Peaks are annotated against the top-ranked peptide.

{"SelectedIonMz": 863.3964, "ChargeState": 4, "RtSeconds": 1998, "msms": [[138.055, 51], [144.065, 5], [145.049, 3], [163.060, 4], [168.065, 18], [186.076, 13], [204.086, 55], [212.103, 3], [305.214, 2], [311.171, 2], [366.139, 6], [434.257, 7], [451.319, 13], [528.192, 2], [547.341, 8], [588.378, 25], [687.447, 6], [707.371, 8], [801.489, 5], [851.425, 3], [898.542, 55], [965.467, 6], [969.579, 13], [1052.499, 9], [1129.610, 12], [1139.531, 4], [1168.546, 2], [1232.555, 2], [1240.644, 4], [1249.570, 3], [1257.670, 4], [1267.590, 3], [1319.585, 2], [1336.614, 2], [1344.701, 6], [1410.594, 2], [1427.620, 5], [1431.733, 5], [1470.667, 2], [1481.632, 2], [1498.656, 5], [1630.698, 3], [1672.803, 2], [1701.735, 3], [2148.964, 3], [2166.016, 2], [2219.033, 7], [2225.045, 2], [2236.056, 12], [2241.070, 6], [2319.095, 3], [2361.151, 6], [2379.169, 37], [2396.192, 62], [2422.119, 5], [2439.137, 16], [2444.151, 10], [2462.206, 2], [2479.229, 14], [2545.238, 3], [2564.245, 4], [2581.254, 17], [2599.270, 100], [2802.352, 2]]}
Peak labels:
m/z 138.055: ox HexNAc fragment
m/z 144.065: ox HexNAc fragment
m/z 168.065: ox HexNAc-2H2O
m/z 186.076: ox HexNAc-H2O
m/z 204.086: ox HexNAc
m/z 212.103: int(PN)
m/z 305.214: intact tag
m/z 311.171: int(PNV)
m/z 366.139: ox HexHexNAc
m/z 434.257: b1
m/z 451.319: y1
m/z 528.192: ox Hex2HexNAc
m/z 547.341: b2
m/z 588.378: y2
m/z 687.447: y3
m/z 707.371: b3
m/z 801.489: y4
m/z 851.425: b5
m/z 898.542: y5
m/z 965.467: b6
m/z 969.579: y6
m/z 1052.499: b7
m/z 1129.610: y7
m/z 1139.531: b8
m/z 1240.644: y8-NH3
m/z 1249.570: b9-H2O
m/z 1257.670: y8
m/z 1267.590: b9
m/z 1344.701: y9
m/z 1410.594: b10-NH3
m/z 1427.620: b10
m/z 1431.733: y10
m/z 1470.667: a11
m/z 1481.632: b11-NH3
m/z 1498.656: b11
m/z 1672.803: y13-NH3
m/z 2396.192: Y0
m/z 2599.270: Y1
m/z 2802.352: Y2
Candidate sequences: {"(+304.21)-EIC(+57.02)SGN(+1054.37)SSQC(+57.02)APNVHK(+304.21)": "90%"}
Mods: a TMTpro tag on the N-terminus, carbamidomethylation on C3, an N-glycan of composition HexNAc2Hex4 on N6, carbamidomethylation on C10 and a TMTpro tag on K16 | Formula: C126[13C]14H230N28[15N]4O63S2 | Precursor error: -0.1 ppm | Intensity explained: 76% | Backbone bonds with an ion: 14 of 15 | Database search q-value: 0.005

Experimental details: Organism: Rattus norvegicus. Cleaved with trypsin. Spectra were acquired on Q Exactive HF.